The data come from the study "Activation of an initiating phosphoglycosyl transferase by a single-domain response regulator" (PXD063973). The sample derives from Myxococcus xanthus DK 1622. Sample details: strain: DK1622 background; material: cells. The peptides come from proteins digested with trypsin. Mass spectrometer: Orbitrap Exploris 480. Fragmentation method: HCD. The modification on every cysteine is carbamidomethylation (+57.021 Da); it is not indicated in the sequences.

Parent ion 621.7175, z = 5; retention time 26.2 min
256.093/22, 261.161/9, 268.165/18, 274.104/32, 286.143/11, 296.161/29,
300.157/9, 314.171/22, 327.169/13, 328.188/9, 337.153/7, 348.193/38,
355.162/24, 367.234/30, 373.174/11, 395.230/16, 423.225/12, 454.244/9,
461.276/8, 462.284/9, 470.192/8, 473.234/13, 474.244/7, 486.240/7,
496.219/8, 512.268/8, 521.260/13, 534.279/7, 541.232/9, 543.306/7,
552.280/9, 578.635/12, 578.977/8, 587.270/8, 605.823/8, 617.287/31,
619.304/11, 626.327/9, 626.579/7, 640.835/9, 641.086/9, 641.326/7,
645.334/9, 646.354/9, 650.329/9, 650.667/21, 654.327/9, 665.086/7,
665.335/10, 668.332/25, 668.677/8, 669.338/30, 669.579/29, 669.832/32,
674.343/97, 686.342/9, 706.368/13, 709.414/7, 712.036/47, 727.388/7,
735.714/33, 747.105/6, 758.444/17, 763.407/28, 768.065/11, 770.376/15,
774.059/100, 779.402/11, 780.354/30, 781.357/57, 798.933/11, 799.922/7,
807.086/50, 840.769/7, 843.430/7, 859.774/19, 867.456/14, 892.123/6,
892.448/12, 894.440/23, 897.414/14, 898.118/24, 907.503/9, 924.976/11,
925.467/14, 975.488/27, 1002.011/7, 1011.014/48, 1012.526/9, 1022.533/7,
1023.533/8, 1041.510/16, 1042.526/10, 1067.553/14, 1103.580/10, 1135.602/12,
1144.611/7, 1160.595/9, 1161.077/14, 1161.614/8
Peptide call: EALVDGTVDAIATDHAPHGVLDKQVEFEK
Probability correct: 99%
Next best: n/a
Modifications: none
Backbone bonds with an ion: 20 of 28
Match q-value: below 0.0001
Protein match: Dihydroorotase (pyrC, Q1D6L8)
Protein positions: 296-324
Protein's organism: Myxococcus xanthus
Precursor neutral mass: 3103.551 Da
Marked peaks:
m/z 423.225: y3+
m/z 779.402: y6+
m/z 907.503: y7+
m/z 454.244: y7++
m/z 1022.533: y8+
m/z 1135.602: y9+
m/z 646.354: y11++
m/z 763.407: y13++
m/z 798.933: y14++
m/z 867.456: y15++
m/z 578.635: y15+++
m/z 924.976: y16++
m/z 975.488: y17++
m/z 650.667: y17+++
m/z 1011.014: y18++
m/z 674.343: y18+++
m/z 1067.553: y19++
m/z 712.036: y19+++
m/z 735.714: y20+++
m/z 1160.595: y21++
m/z 774.059: y21+++
m/z 807.086: y22+++
m/z 840.769: y23+++
m/z 859.774: y24+++
m/z 898.118: y25+++
m/z 314.171: b3+
m/z 686.342: b7+
m/z 706.368: y12-NH3++
m/z 1002.011: y18-H2O++
m/z 296.161: b3-H2O+
m/z 395.230: b4-H2O+
m/z 668.332: b7-H2O+
m/z 256.093: DGT-H2O internal
m/z 274.104: DGT internal
m/z 286.143: VDA internal
m/z 300.157: DAI internal
m/z 328.188: LVD internal
m/z 373.174: VDGT internal
m/z 1023.533: y8+ M+1